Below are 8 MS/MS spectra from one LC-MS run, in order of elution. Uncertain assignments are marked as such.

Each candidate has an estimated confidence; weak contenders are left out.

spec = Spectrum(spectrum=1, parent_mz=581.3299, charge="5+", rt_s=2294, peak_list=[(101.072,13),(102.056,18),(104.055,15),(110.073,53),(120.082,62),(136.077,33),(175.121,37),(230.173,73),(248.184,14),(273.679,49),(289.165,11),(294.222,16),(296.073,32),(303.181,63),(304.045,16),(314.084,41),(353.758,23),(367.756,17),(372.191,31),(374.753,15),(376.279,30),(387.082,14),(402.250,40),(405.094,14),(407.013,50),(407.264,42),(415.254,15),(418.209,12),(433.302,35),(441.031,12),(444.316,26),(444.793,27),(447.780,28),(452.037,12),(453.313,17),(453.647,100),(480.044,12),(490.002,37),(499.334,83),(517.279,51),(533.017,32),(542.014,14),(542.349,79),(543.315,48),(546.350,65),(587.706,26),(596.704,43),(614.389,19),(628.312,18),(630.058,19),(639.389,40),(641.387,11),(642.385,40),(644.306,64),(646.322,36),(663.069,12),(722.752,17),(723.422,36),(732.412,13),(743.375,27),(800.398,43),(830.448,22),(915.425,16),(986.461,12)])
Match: [TMT6plex]-K[TMT6plex]FPGIK[TMT6plex]HEYQAN[Deamidated]GPEDLNR selected as M+1 (probable)
Modifications: a TMT 6/10/11-plex tag on the N-terminus, a TMT 6/10/11-plex tag on K1, a TMT 6/10/11-plex tag on K6 and deamidation on N12 | Formula: C122[13C]12H208N31[15N]3O37 | Share of listed intensity explained: 49%
Peak assignments: 175.121 y1, 289.165 y2, 402.250 y3, 517.279 y4, 646.322 y5, 743.375 y6, 372.191 y6 2+, 800.398 y7, 915.425 y8, 986.461 y9, 294.222 b1 2+, 367.756 b2 2+, 444.793 b4 2+, 453.647 b6 3+, 499.334 b7 3+, 542.349 b8 3+, 596.704 b9 3+, 639.389 b10 3+, 663.069 b11 3+, 628.312 y5-H2O, 101.072 immonium Q, 102.056 immonium E, 110.073 immonium H, 120.082 immonium F, 136.077 immonium Y, 230.173 cleaved tag

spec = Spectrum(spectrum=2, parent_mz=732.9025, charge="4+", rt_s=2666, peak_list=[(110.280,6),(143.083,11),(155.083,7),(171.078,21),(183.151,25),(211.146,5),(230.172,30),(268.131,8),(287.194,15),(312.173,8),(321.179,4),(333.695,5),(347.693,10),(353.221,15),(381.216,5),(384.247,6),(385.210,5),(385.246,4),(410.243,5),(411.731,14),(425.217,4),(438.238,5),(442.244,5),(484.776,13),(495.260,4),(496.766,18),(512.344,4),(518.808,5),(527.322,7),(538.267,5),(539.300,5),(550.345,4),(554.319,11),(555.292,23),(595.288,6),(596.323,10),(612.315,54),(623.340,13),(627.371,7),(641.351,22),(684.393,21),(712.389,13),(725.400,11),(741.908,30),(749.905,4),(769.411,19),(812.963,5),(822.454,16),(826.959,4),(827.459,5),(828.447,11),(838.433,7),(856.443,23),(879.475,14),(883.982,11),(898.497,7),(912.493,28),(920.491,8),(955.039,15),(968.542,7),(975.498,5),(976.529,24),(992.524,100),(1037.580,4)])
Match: [TMT6plex]-GPP[Oxidation]GSAGSPGK[TMT6plex]DGLNGLP[Oxidation]GPIGP[Oxidation]P[Oxidation]GPR (likely)
Peak assignments: 442.244 y4, 555.292 y5, 612.315 y6, 725.400 y7, 822.454 y8, 411.731 y8 2+, 879.475 y9, 992.524 y10, 496.766 y10 2+, 287.194 b1, 384.247 b2, 554.319 b4, 641.351 b5, 712.389 b6, 769.411 b7, 856.443 b8, 684.393 b11 2+, 741.908 b12 2+, 826.959 b14 2+, 883.982 b15 2+, 912.493 b16 2+, 312.173 y3-NH3, 425.217 y4-NH3, 538.267 y5-NH3, 595.288 y6-NH3, 975.498 y10-NH3, 623.340 b5-H2O, 838.433 b8-H2O, 828.447 a8, 143.083 internal P[Oxidation]G-CO, 155.083 internal PG, 171.078 internal P[Oxidation]G, 183.151 internal PI-CO, 211.146 internal PI, 268.131 internal PP[Oxidation]G, 381.216 internal LP[Oxidation]GP, 438.238 internal P[Oxidation]GPIG, 512.344 internal PGK[TMT6plex], 627.371 internal PGK[TMT6plex]D, 230.172 cleaved tag, 827.459 b14 2+ M+1

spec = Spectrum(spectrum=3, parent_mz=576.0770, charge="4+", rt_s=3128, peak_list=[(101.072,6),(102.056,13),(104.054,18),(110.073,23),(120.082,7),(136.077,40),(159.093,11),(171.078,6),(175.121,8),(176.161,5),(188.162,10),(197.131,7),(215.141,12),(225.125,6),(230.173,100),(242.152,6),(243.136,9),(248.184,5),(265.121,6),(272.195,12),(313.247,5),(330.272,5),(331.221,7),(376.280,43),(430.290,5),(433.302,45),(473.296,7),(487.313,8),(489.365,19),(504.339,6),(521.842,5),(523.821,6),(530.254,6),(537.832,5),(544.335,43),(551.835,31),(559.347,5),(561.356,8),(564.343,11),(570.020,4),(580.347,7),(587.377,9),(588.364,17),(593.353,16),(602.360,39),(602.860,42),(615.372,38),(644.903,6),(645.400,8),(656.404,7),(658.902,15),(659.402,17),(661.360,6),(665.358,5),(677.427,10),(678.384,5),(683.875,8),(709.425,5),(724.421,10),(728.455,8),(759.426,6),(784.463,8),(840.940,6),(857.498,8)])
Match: [TMT6plex]-LK[TMT6plex]SEGETIMSSNMGK[TMT6plex] selected as M+2 (confident)
Modifications: a TMT 6/10/11-plex tag on the N-terminus, a TMT 6/10/11-plex tag on K2 and a TMT 6/10/11-plex tag on K15 | Formula: C89[13C]12H174N21[15N]3O31S2 | Share of listed intensity explained: 48%
Peak assignments: 376.280 y1, 433.302 y2, 564.343 y3, 678.384 y4, 487.313 b5 2+, 551.835 b6 2+, 602.360 b7 2+, 658.902 b8 2+, 724.421 b9 2+, 661.360 y4-NH3, 593.353 b7-H2O 2+, 759.426 b10-NH3 2+, 102.056 immonium E, 104.054 immonium M, 230.173 cleaved tag, 602.860 b7 2+ M+1, 659.402 b8 2+ M+1

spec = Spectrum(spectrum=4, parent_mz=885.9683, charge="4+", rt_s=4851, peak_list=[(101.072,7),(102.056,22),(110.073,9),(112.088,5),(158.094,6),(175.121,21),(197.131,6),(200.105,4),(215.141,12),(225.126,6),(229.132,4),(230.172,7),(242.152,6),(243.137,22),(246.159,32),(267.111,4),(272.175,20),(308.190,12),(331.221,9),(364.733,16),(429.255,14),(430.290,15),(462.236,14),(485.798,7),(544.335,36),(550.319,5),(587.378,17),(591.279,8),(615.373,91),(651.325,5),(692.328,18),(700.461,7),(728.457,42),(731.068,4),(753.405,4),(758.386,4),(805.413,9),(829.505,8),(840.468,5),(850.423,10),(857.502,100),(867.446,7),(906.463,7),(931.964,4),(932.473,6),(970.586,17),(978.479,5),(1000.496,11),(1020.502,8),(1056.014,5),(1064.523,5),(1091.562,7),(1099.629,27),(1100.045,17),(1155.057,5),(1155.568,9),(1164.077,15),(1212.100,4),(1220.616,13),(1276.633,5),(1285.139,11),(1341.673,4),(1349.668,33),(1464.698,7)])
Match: [TMT6plex]-TVNALEIELQAQHELRN[Deamidated]SLENTLTESEAR selected as M+2 (probable)
Modifications: a TMT 6/10/11-plex tag on the N-terminus and deamidation on N17 | Formula: C146[13C]4H249N42[15N]O55 | Share of listed intensity explained: 87%
Peak assignments: 175.121 y1, 246.159 y2, 462.236 y4, 591.279 y5, 692.328 y6, 805.413 y7, 906.463 y8, 1020.502 y9, 1349.668 y12, 1464.698 y13, 867.446 y15 2+, 931.964 y16 2+, 1000.496 y17 2+, 1064.523 y18 2+, 1100.045 y19 2+, 1164.077 y20 2+, 1220.616 y21 2+, 1285.139 y22 2+, 1341.673 y23 2+, 331.221 b1, 430.290 b2, 544.335 b3, 615.373 b4, 728.457 b5, 857.502 b6, 970.586 b7, 1099.629 b8, 158.094 y1-NH3, 229.132 y2-NH3, 1056.014 y18-NH3 2+, 1155.568 y20-NH3 2+, 1212.100 y21-NH3 2+, 1276.633 y22-NH3 2+, 840.468 b6-NH3, 587.378 a4, 700.461 a5, 829.505 a6, 197.131 internal TL-H2O, 200.105 internal QA, 215.141 internal TL, 225.126 internal LE-H2O, 242.152 internal LQ, 243.137 internal LE, 267.111 internal HE, 101.072 immonium Q, 102.056 immonium E, 110.073 immonium H, 112.088 immonium R-NH3, 230.172 cleaved tag, 932.473 y16 2+ M+1

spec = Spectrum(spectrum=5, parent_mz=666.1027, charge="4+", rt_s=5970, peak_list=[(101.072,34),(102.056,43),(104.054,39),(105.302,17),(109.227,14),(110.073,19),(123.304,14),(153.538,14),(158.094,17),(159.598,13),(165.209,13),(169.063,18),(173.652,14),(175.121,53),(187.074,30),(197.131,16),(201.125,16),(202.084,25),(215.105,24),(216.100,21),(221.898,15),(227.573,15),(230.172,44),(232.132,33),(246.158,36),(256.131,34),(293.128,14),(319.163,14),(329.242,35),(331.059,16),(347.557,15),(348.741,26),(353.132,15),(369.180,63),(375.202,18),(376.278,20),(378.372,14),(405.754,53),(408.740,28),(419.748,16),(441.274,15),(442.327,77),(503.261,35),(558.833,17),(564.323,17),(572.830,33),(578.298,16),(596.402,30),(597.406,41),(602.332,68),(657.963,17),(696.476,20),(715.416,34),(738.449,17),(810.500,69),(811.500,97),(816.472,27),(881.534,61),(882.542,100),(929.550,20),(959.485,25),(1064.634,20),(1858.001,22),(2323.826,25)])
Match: [TMT6plex]-KLETDISQIQGEMEDIVQEAR (possible); K[TMT6plex]LETDISQIQGEMEDIVQEAR (possible)
Peak assignments, taking the likeliest candidate: 175.121 y1, 246.158 y2, 375.202 y3, 503.261 y4, 602.332 y5, 715.416 y6, 959.485 y8, 816.472 b5, 408.740 b5 2+, 929.550 b6, 572.830 b8 2+, 158.094 y1-NH3, 101.072 immonium Q, 102.056 immonium E, 104.054 immonium M, 230.172 cleaved tag

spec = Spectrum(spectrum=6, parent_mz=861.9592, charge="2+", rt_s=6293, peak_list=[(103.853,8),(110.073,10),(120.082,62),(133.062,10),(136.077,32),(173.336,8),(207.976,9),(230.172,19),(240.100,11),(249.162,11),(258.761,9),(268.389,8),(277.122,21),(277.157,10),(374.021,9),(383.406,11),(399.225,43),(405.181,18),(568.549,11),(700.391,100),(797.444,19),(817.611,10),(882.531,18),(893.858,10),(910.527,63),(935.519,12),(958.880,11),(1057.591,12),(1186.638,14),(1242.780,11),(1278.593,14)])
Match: [TMT6plex]-QNLDPLFEQYIN (confident)
Modifications: a TMT 6/10/11-plex tag on the N-terminus | Formula: C76[13C]4H120N17[15N]O24 | Share of listed intensity explained: 67%
Peak assignments: 133.062 y1, 700.391 b4, 797.444 b5, 910.527 b6, 1057.591 b7, 1186.638 b8, 882.531 a6, 249.162 internal YI-CO, 277.122 internal FE, 277.157 internal YI, 405.181 internal FEQ, 120.082 immonium F, 136.077 immonium Y, 230.172 cleaved tag

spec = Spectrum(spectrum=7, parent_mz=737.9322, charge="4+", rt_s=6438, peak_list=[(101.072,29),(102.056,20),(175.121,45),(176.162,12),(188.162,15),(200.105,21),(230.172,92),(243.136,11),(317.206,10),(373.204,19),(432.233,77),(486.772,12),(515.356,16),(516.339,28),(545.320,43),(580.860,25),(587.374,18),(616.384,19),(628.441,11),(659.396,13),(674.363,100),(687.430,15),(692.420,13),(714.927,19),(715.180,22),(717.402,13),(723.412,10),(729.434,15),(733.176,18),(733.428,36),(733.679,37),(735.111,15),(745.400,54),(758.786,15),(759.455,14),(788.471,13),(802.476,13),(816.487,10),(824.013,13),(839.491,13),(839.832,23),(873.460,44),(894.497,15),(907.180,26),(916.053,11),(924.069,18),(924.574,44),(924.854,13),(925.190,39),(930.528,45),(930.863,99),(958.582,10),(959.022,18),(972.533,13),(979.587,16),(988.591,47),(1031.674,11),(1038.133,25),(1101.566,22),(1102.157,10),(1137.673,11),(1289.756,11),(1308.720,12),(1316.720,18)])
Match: [TMT6plex]-SDLEAQVESLK[TMT6plex]EELLC[Carbamidomethyl]LK[TMT6plex]R selected as M+1 (confident)
Modifications: a TMT 6/10/11-plex tag on the N-terminus, a TMT 6/10/11-plex tag on K11, carbamidomethylation on C16 and a TMT 6/10/11-plex tag on K18 | Formula: C120[13C]12H226N29[15N]3O40S | Share of listed intensity explained: 75%
Peak assignments: 175.121 y1, 1031.674 y6, 516.339 y6 2+, 580.860 y7 2+, 1289.756 y8, 824.013 y9 2+, 587.374 y10 3+, 924.069 y11 2+, 616.384 y11 3+, 988.591 y12 2+, 659.396 y12 3+, 1038.133 y13 2+, 692.420 y13 3+, 1102.157 y14 2+, 735.111 y14 3+, 1137.673 y15 2+, 758.786 y15 3+, 839.491 y17 3+, 317.206 b1, 432.233 b2, 545.320 b3, 674.363 b4, 745.400 b5, 873.460 b6, 972.533 b7, 1101.566 b8, 894.497 b12 2+, 959.022 b13 2+, 925.190 b18 3+, 515.356 y2-NH3, 628.441 y3-NH3, 788.471 y4-NH3, 979.587 y12-H2O 2+, 717.402 a5, 733.176 precursor-H2O 4+, 733.428 precursor-NH3 4+, 200.105 internal AQ, 243.136 internal LE, 687.430 internal ESLK[TMT6plex], 101.072 immonium Q, 102.056 immonium E, 230.172 cleaved tag, 733.679 precursor-NH3 4+ M+1, 839.832 y17 3+ M+1, 924.574 y11 2+ M+1

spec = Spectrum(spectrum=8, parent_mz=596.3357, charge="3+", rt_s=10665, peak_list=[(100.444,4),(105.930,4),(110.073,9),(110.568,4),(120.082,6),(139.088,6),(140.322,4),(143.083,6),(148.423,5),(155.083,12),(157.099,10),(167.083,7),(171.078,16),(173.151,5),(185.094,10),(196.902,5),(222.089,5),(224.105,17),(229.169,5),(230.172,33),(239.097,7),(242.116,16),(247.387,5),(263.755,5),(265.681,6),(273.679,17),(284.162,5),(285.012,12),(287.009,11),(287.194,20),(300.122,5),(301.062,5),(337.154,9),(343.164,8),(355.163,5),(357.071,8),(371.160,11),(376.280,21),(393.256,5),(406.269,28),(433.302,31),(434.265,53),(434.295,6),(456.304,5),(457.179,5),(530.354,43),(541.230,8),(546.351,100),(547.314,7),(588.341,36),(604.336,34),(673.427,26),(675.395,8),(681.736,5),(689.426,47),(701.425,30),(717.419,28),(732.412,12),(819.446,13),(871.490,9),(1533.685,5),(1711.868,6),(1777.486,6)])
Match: [TMT6plex]-GFP[Oxidation]GLPGPSGEP[Oxidation]GK[TMT6plex] (likely); [TMT6plex]-GFPGLP[Oxidation]GPSGEP[Oxidation]GK[TMT6plex] (unlikely)
Peak assignments, taking the likeliest candidate: 376.280 y1, 433.302 y2, 546.351 y3, 273.679 y3 2+, 675.395 y4, 732.412 y5, 819.446 y6, 287.194 b1, 434.265 b2, 547.314 b3, 604.336 b4, 717.419 b5, 871.490 b7, 406.269 a2, 689.426 a5, 143.083 internal P[Oxidation]G-CO, 155.083 internal PG, 157.099 internal PS-CO, 167.083 internal PS-H2O, 171.078 internal P[Oxidation]G, 185.094 internal PS, 224.105 internal GPS-H2O, 242.116 internal GPS, 284.162 internal P[Oxidation]GL, 300.122 internal GEP[Oxidation], 371.160 internal PSGE, 541.230 internal PSGEP[Oxidation]G, 120.082 immonium F, 230.172 cleaved tag

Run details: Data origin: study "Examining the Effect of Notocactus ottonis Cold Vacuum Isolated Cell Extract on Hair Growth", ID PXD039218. Sample conditions: organism: Mus musculus; material: skin; treatment: vehicle (propylene glycol, ethanol, water); time: 1 week; fraction: 4. Proteins were cut into peptides with trypsin. Recorded with HCD fragmentation (instrument: Q Exactive).